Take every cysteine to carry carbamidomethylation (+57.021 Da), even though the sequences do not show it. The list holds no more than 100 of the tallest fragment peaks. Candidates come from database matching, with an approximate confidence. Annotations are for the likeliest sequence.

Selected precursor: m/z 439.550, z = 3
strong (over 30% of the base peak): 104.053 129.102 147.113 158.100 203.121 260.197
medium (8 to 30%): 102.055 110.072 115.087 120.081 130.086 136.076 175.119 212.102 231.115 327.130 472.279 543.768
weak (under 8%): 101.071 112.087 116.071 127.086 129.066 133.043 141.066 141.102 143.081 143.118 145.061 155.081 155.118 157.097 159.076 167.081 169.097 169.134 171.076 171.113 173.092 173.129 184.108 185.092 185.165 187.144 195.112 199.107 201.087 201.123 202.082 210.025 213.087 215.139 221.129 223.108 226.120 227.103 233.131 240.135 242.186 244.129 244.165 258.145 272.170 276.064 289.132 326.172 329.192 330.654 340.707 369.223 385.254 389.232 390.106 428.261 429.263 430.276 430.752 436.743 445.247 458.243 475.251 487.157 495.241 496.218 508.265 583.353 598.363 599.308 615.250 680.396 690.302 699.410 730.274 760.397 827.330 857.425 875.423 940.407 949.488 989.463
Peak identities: 147.113 y1 +K, 260.197 y2 +L, 472.279 y4 +PD, 760.397 y6 +CK, 875.423 y7 +D, 989.463 y8 +N, 495.241 y8^2, 543.768 y9^2 +P, 231.115 b2 +MV, 129.102 y1-H2O, 130.086 y1-NH3, 242.186 y2-H2O, 583.353 y5-NH3, 857.425 y7-H2O, 203.121 a2, 326.172 int. PDL, 327.130 int. PND, 390.106 int. NDC, 487.157 int. PNDC, 615.250 int. PNDCK, 104.053 M immonium, 133.043 C(cam) immonium
What it could be: {"MVPNDCKPDLK": "very high"}
Matched intensity: 49%
Bonds covered: 7 of 10
Measured neutral mass: 1315.628 Da
Order not fixed by the main ion series: M1-V2, C6-K7, P8-D9

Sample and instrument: This sample is of Homo sapiens origin. Recorded for this sample: run type: fraction series; material: post-mortem brain tissue; clinical group: dementia; fraction: ERLIC fraction 06. Digested with trypsin. Fragmentation | HCD.